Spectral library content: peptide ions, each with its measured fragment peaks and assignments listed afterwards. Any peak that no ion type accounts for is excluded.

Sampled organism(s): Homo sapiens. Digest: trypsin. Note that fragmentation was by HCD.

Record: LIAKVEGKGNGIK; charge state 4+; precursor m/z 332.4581
mz[102.055]=2 (imm E)
mz[129.102]=100 (y_1-H2O)
mz[130.086]=17 (y_1-NH3)
mz[143.118]=3 (internal-GI-CO)
mz[147.113]=20 (y_1)
mz[157.134]=9 (internal-IA-CO)
mz[171.113]=2 (internal-GI)
mz[185.129]=4 (internal-IA)
mz[186.124]=4 (internal-GK)
mz[199.181]=25 (a_2)
mz[200.140]=14 (internal-AK)
mz[201.124]=7 (internal-VE-CO)
mz[227.176]=3 (b_2)
mz[229.094]=2 (internal-GNG)
mz[229.118]=5 (internal-VE)
mz[299.208]=4 (y_3-H2O)
mz[317.218]=2 (y_3)
mz[337.204]=10 (y_7²⁺)
mz[343.873]=5 (y_10³⁺)
mz[367.553]=18 (y_11³⁺)
mz[392.719]=11 (y_8-H2O²⁺)
mz[401.725]=6 (y_8²⁺)
mz[405.247]=8 (y_12³⁺)
mz[428.254]=4 (internal-AKVE)
mz[431.261]=2 (y_4)
mz[451.259]=23 (y_9²⁺)
mz[488.283]=11 (y_5)
mz[506.794]=3 (y_10-NH3²⁺)
mz[515.307]=15 (y_10²⁺)
mz[550.825]=21 (y_11²⁺)
mz[673.400]=12 (y_7)
mz[784.431]=2 (y_8-H2O)
mz[802.443]=9 (y_8)
mz[883.499]=2 (y_9-H2O)
mz[901.511]=7 (y_9)
Probability: 0.99

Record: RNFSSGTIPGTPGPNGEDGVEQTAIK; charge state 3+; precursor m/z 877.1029
mz[127.087]=3 (internal-PG-CO)
mz[129.103]=7 (y_1-H2O)
mz[130.086]=5 (y_1-NH3)
mz[147.113]=11 (y_1)
mz[155.082]=16 (internal-PG)
mz[212.103]=7 (internal-PN)
mz[256.130]=22 (internal-PGT)
mz[260.197]=6 (y_2)
mz[331.233]=3 (y_3)
mz[366.177]=3 (internal-PGPN)
mz[560.343]=5 (y_5)
mz[679.335]=17 (y_13²⁺)
mz[689.380]=7 (y_6)
mz[732.346]=7 (b_7-H2O)
mz[747.366]=11 (y_15-H2O²⁺)
mz[750.357]=20 (b_7)
mz[756.370]=98 (y_15²⁺)
mz[797.890]=7 (y_16-H2O²⁺)
mz[806.890]=6 (y_16²⁺)
mz[835.443]=44 (a_8)
mz[845.473]=17 (y_8)
mz[863.437]=100 (b_8)
mz[871.423]=6 (parent-NH3³⁺)
mz[874.917]=10 (y_18-H2O²⁺)
mz[875.423]=15 (y_18-NH3²⁺)
mz[883.934]=27 (y_18²⁺)
mz[884.435]=35 (y_18²⁺ 13C)
mz[960.502]=10 (b_9)
mz[1017.501]=7 (b_10)
mz[1089.534]=3 (y_10)
mz[1090.567]=22 (a_11)
mz[1100.542]=8 (b_11-H2O)
mz[1118.559]=53 (b_11)
mz[1146.549]=10 (y_11)
mz[1272.616]=8 (b_13)
mz[1357.639]=8 (y_13)
mz[1414.659]=9 (y_14)
mz[1511.737]=19 (y_15)
Probability: 0.99

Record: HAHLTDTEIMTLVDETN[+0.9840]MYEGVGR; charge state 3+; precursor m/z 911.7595
mz[110.072]=3 (imm H)
mz[175.120]=3 (y_1)
mz[187.145]=3 (internal-LT-CO)
mz[209.104]=5 (b_2)
mz[215.140]=7 (internal-LT)
mz[232.141]=28 (y_2)
mz[245.077]=3 (internal-DE)
mz[388.231]=21 (y_4)
mz[444.206]=7 (b_8-H2O²⁺)
mz[453.211]=42 (b_8²⁺)
mz[459.249]=6 (b_4)
mz[509.753]=41 (b_9²⁺)
mz[517.275]=13 (y_5)
mz[575.272]=11 (b_10²⁺)
mz[616.792]=100 (b_11-H2O²⁺)
mz[625.796]=28 (b_11²⁺)
mz[673.332]=27 (b_12-H2O²⁺)
mz[675.323]=7 (b_6)
mz[680.338]=28 (y_6)
mz[731.872]=6 (b_13²⁺)
mz[776.375]=3 (b_7)
mz[811.379]=28 (y_7)
mz[887.397]=8 (b_8-H2O)
mz[905.415]=37 (b_8)
mz[908.394]=3 (y_8-H2O)
mz[926.405]=37 (y_8)
mz[1018.497]=30 (b_9)
mz[1027.451]=26 (y_9)
mz[1139.476]=4 (y_10-NH3)
mz[1149.541]=12 (b_10)
mz[1156.486]=14 (y_10)
mz[1232.569]=16 (b_11-H2O)
mz[1250.598]=7 (b_11)
mz[1271.526]=39 (y_11)
mz[1345.667]=5 (b_12-H2O)
mz[1352.592]=5 (y_12-H2O)
mz[1363.667]=5 (b_12)
mz[1370.596]=21 (y_12)
Probability: 0.99

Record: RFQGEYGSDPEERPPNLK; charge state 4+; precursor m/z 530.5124
mz[101.072]=6 (imm Q)
mz[102.056]=29 (imm E)
mz[120.081]=23 (imm F)
mz[129.103]=24 (y_1-H2O)
mz[130.087]=8 (y_1-NH3)
mz[136.076]=100 (imm Y)
mz[147.113]=12 (y_1)
mz[187.072]=9 (internal-GE)
mz[221.093]=6 (internal-YG)
mz[260.199]=6 (y_2)
mz[276.165]=9 (y_5-NH3²⁺)
mz[304.179]=18 (b_2)
mz[360.534]=6 (y_9³⁺)
mz[432.236]=17 (b_3)
mz[461.262]=8 (a_4)
mz[472.230]=11 (b_4-NH3)
mz[489.258]=28 (b_4)
mz[512.245]=5 (internal-PEER)
mz[540.297]=83 (y_9²⁺)
mz[568.346]=10 (y_5)
mz[590.306]=24 (a_5)
mz[597.814]=10 (y_10²⁺)
mz[618.300]=73 (b_5)
mz[641.325]=8 (y_11²⁺)
mz[660.832]=6 (y_12-H2O²⁺)
mz[661.321]=5 (y_12-NH3²⁺)
mz[669.838]=35 (y_12²⁺)
mz[751.373]=13 (y_13²⁺)
mz[853.493]=10 (y_7)
mz[982.532]=8 (y_8)
mz[1079.594]=18 (y_9)
Probability: 0.99

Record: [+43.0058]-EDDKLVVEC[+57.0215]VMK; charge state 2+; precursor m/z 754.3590
mz[129.102]=100 (y_1-H2O)
mz[133.043]=8 (imm C(cam))
mz[147.113]=25 (y_1)
mz[173.055]=33 (b_1)
mz[260.142]=9 (y_2-H2O)
mz[278.153]=40 (y_2)
mz[377.220]=12 (y_3)
mz[389.148]=13 (internal-VEC[+57.0215])
mz[513.193]=9 (b_4-H2O)
mz[537.251]=22 (y_4)
mz[644.287]=15 (b_5)
mz[666.295]=24 (y_5)
mz[743.356]=13 (b_6)
mz[765.362]=47 (y_6)
mz[864.431]=55 (y_7)
mz[977.515]=43 (y_8)
Probability: 0.99